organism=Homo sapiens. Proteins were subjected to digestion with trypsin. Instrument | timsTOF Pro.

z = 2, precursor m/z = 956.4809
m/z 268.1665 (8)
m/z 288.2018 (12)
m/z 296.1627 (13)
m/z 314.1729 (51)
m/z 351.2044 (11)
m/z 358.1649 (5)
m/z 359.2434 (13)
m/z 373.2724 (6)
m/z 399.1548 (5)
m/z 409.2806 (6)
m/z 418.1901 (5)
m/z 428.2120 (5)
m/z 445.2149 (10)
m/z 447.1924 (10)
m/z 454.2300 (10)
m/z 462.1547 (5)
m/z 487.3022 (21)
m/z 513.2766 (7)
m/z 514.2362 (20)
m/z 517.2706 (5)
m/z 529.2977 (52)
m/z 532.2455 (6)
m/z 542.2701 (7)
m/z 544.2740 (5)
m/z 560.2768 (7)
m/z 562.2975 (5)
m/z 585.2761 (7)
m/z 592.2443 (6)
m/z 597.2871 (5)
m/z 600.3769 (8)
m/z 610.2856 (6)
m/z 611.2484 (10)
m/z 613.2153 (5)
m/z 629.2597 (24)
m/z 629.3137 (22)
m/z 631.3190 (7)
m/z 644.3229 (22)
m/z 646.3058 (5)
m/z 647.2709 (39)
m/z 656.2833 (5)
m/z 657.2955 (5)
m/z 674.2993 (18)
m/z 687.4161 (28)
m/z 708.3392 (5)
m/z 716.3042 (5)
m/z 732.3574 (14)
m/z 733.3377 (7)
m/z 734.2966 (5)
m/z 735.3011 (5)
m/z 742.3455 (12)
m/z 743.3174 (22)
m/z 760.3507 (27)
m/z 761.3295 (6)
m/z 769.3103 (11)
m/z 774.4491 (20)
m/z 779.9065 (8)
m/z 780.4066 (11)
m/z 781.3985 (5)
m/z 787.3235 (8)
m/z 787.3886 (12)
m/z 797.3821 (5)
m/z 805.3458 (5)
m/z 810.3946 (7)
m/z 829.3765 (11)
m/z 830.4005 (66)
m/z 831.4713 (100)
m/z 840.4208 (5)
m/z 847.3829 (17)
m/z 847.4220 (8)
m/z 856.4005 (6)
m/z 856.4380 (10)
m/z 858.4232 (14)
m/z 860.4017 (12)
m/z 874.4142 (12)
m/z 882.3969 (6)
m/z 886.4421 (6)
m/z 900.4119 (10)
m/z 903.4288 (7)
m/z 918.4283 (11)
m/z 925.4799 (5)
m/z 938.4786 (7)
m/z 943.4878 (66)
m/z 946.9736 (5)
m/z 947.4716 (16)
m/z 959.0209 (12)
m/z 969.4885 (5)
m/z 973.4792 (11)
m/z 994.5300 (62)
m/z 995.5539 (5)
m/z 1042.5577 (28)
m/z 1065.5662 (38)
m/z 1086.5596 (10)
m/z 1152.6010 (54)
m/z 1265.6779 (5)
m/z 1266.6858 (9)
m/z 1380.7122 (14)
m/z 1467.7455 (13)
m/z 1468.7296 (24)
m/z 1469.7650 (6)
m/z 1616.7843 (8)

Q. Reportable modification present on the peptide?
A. No.

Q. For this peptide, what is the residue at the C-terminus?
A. Arginine [R].

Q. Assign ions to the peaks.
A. 288.2018: y2; 359.2434: y3; 487.3022: y4; 600.3769: y5; 687.4161: y6; 774.4491: y7; 831.4713: y8; 994.5300: y9; 1065.5662: y10; 1152.6010: y11; 1265.6779: y12; 1380.7122: y13; 1467.7455: y14; 856.4380: y16++; 314.1729: b3; 445.2149: b4; 532.2455: b5; 647.2709: b6; 760.3507: b7; 847.3829: b8; 918.4283: b9; 847.4220: y16-H2O++; 296.1627: b3-H2O; 514.2362: b5-H2O; 629.2597: b6-H2O; 742.3455: b7-H2O; 829.3765: b8-H2O; 900.4119: b9-H2O; 732.3574: a7; 947.4716: parent-H2O++; 447.1924: internal LMSD

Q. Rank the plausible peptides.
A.
1. EALMSDLSAYGSSIQALR - 0.99

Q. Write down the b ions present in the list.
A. b3, b4, b5, b6, b7, b8 and b9.

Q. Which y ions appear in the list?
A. y2, y3, y4, y5, y6, y7, y8, y9, y10, y11, y12, y13, y14 and y16.

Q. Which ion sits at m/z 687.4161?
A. m/z 687.4161 is labelled y6, which refers to the last 6 residues (SIQALR), charge 1+.